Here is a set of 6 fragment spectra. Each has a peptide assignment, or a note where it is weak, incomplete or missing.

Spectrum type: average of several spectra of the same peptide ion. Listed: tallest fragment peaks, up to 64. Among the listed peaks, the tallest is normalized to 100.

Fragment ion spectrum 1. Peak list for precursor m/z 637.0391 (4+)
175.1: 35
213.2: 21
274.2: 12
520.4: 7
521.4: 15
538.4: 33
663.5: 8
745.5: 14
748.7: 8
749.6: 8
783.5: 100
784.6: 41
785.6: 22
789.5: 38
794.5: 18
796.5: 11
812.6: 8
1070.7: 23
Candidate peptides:
- N(deam)GETYNGHLVNC(cam)DTWMNIHLR | 0.40
- NGETYN(deam)GHLVNC(cam)DTWMNIHLR | 0.30
- NGETYNGHLVNC(cam)DTWMN(deam)IHLR | 0.10
- NGETYNGHLVN(deam)C(cam)DTWMNIHLR | 0.05
These differ only in where the modification sits.
What each peak is (best match):
mz,ion
175.1,y1
213.2,y3^2
538.4,y4
783.5,y6
1070.7,y8
748.7,y18^3
521.4,y4-NH3
274.2,a3
784.6,y6 iso1

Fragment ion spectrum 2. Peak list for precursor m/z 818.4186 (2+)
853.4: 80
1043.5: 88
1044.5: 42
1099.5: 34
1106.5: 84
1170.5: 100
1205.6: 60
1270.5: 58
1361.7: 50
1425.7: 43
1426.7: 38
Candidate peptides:
- PLGVVAM(ox)VLGYDEEK | 0.90
What each peak is:
mz,ion
853.4,y7
1099.5,y9
1170.5,y10
1425.7,y13
1426.7,y13 iso1

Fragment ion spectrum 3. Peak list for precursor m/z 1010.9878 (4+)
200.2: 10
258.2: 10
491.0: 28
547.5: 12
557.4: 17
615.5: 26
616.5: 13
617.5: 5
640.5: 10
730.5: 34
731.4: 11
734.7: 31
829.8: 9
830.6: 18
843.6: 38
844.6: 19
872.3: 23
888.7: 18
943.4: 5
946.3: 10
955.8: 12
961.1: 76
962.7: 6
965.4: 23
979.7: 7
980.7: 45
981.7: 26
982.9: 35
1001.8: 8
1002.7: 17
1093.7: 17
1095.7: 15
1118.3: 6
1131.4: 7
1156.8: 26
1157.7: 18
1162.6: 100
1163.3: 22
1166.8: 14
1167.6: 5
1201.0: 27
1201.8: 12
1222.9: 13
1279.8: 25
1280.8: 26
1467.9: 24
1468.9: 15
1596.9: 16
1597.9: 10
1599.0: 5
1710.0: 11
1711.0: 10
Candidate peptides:
- LAQEDPSFHFSRDEETNQTVIEGMGELHLDIIVDR | 0.90
What each peak is:
mz,ion
615.5,y5
730.5,y6
843.6,y7
980.7,y8
491.0,y8^2
1093.7,y9
547.5,y9^2
1222.9,y10
1279.8,y11
640.5,y11^2
1467.9,y13
734.7,y13^2
1596.9,y14
1710.0,y15
955.8,y17^2
1162.6,y30^3
1201.0,y31^3
557.4,b5
830.6,b14^2
1002.7,b17^2
1166.8,b20^2
962.7,y8-H2O
1118.3,y20-H2O^2
616.5,y5 iso1
731.4,y6 iso1
844.6,y7 iso1
981.7,y8 iso1
1468.9,y13 iso1
1597.9,y14 iso1
1711.0,y15 iso1

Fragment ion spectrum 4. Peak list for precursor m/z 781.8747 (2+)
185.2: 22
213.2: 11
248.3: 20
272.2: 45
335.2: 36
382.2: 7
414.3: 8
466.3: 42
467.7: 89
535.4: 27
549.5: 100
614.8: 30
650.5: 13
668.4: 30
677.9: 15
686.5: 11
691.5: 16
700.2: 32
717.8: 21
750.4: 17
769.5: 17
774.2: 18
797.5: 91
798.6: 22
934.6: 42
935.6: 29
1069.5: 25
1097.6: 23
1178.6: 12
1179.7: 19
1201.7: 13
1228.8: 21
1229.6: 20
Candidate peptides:
- RDIPWEHYMSTK | 0.99
What each peak is:
mz,ion
248.3,y2
335.2,y3
466.3,y4
1178.6,y9
272.2,b2
668.4,b5
797.5,b6
934.6,b7
467.7,b7^2
1097.6,b8
549.5,b8^2
1228.8,b9
614.8,b9^2
650.5,b5-H2O
769.5,a6
798.6,b6 iso1
935.6,b7 iso1
1229.6,b9 iso1

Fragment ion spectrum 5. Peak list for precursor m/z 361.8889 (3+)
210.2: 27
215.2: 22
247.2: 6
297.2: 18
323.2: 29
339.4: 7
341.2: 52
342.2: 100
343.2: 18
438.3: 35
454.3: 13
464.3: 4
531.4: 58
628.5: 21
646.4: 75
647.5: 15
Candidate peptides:
- RAPIN(deam)GTLLK | 0.90
What each peak is:
mz,ion
531.4,y5
646.4,y6
464.3,y9^2
438.3,b4
628.5,y6-H2O
210.2,b2-H2O
647.5,y6 iso1

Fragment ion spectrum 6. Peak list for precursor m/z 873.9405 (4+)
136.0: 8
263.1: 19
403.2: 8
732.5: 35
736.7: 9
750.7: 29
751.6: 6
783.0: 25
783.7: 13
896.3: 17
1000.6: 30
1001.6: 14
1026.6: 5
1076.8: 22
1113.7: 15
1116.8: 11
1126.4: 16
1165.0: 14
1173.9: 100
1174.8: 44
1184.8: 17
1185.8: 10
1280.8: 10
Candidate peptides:
- M(ox)DPAFETPNKPPPTLLNAATWALHMGVSSNLR | 0.90
What each peak is:
mz,ion
732.5,y7
1000.6,y9
1113.7,y10
1184.8,y11
736.7,y13^2
1076.8,y20^2
750.7,y21^3
1173.9,y22^2
783.0,y22^3
896.3,y25^3
263.1,b2
1165.0,y22-H2O^2
403.2,a4
1001.6,y9 iso1
1185.8,y11 iso1

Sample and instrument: The biological material was derived from Zea mays. Fragmentation was done with HCD. MS2 resolution: low (0.5 m/z tolerance).